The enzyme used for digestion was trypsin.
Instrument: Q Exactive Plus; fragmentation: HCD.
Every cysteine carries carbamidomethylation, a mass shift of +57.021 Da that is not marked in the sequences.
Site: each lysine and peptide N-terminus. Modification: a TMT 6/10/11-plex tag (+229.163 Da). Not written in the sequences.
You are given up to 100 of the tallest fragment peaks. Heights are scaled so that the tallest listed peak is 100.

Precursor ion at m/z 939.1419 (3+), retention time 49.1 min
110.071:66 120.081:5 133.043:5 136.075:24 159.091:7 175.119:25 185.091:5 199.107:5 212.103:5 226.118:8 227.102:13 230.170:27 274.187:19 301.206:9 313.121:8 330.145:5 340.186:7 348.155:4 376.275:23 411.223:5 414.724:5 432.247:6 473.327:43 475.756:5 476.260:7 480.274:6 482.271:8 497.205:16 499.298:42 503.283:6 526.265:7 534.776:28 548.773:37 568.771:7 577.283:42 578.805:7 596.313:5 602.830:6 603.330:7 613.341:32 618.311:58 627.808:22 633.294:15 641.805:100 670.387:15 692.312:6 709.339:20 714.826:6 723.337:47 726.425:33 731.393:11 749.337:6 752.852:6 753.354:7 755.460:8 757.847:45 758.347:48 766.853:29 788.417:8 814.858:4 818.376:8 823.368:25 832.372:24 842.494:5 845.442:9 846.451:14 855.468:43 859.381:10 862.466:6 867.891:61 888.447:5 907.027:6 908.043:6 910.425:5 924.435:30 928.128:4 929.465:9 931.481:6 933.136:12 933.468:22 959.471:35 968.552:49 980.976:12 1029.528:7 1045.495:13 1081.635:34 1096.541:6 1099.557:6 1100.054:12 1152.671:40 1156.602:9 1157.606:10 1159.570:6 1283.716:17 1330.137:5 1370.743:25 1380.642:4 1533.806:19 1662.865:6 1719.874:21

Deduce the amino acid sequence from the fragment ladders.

Precursor record: m/z 939.1419 | charge 3+ | neutral mass 2814.404 Da.

Starting from water plus a proton (19.018), the y series reads from the C-terminus:
y1 175.119: +156.101 = R
y(n) 499.298: +324.179 = a gap (residues unknown)
y(n) 613.341: +114.043 = N
y(n) 726.425: +113.084 = L/I
y(n) 855.468: +129.043 = E
y(n) 968.552: +113.084 = L/I
y(n) 1081.635: +113.083 = L/I
y(n) 1152.671: +71.036 = A
y(n) 1283.716: +131.045 = M
y(n) 1370.743: +87.027 = S
y(n) 1533.806: +163.063 = Y
y(n) 1719.874: +186.068 = possibly W, or A + D, or E + G
Delta (MH+ - last y): 1095.54 = a gap (residues unknown)

Start at 1.007 (a proton) and follow the b series from the N-terminus:
b1 301.206: +300.199 = A with the terminal +229.16
b2 432.247: +131.041 = M
b3 503.283: +71.036 = A
b4 618.311: +115.028 = D
b5 731.393: +113.082 = L/I
b6 788.417: +57.024 = G
b7 845.442: +57.025 = G
b9 1096.541: +251.099 = possibly H + N

Putting the steps together: AMADLGG[251.099][186.068]YSMALLELN[324.179]R. This is not a full sequence. Any L could be I.

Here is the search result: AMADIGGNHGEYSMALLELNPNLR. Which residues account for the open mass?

- NH: calculated 251.102, observed 251.099
- GE: calculated 186.064, observed 186.068
- PNL: calculated 324.180, observed 324.179
The peptide's calculated mass is 2814.400 Da.

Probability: 99%
Peak identities: 175.119 -> y1 +R, 499.298 -> y4 +PNL, 613.341 -> y5 +N, 726.425 -> y6 +L, 855.468 -> y7 +E, 968.552 -> y8 +L, 1081.635 -> y9 +L, 1152.671 -> y10 +A, 1283.716 -> y11 +M, 1370.743 -> y12 +S, 1533.806 -> y13 +Y, 1719.874 -> y15 +GE, 1099.557 -> y20^2+, 301.206 -> b1 +A, 432.247 -> b2 +M, 503.283 -> b3 +A, 618.311 -> b4 +D, 731.393 -> b5 +I, 788.417 -> b6 +G, 845.442 -> b7 +G, 1096.541 -> b9 +NH, 548.773 -> b9^2+, 577.283 -> b10^2+ +G, 641.805 -> b11^2+ +E, 723.337 -> b12^2+ +Y, 766.853 -> b13^2+ +S, 832.372 -> b14^2+ +M, 867.891 -> b15^2+ +A, 924.435 -> b16^2+ +L, 980.976 -> b17^2+ +L, 1045.495 -> b18^2+ +E, 482.271 -> y4-17, 596.313 -> y5-17, 568.771 -> b10-17^2+, 633.294 -> b11-17^2+, 714.826 -> b12-17^2+, 757.847 -> b13-18^2+, 823.368 -> b14-18^2+, 859.381 -> b15-17^2+, 933.136 -> precursor-18^3+, 933.468 -> precursor-17^3+, 212.103 -> NP internal, 110.071 -> imm(H), 136.075 -> imm(Y), 230.170 -> intact tag, 758.347 -> b13-18^2+ isotope, 1100.054 -> y20^2+ isotope